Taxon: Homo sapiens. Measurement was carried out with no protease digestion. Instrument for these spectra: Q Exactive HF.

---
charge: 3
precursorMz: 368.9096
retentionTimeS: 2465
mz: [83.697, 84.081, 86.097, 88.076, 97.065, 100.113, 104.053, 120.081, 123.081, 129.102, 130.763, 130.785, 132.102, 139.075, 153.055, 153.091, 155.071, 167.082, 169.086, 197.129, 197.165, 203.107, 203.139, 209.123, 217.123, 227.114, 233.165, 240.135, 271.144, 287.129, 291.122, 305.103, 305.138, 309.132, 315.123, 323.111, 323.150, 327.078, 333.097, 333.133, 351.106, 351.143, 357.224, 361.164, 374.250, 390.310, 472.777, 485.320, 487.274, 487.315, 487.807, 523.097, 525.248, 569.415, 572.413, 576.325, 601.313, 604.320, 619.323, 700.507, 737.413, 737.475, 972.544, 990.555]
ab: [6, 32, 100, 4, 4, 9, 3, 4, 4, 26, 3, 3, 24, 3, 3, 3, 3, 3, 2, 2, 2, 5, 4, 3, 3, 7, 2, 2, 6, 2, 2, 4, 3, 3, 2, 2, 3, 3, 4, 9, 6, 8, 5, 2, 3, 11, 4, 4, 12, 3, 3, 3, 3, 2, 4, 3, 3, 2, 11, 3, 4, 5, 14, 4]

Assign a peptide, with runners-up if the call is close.
LQYKKKIAL
Confidence: 0.95

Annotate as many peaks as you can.
84.081,immonium K-NH3
86.097,immonium L/I
132.102,y1
203.139,y2
487.315,b8²⁺
487.807,y8-NH3²⁺
572.413,y5
700.507,y6

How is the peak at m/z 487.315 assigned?
m/z: 487.315 | Ion: b8²⁺ | Description: the first 8 residues (LQYKKKIA), charge 2+

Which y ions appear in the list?
y1, y2, y5 and y6.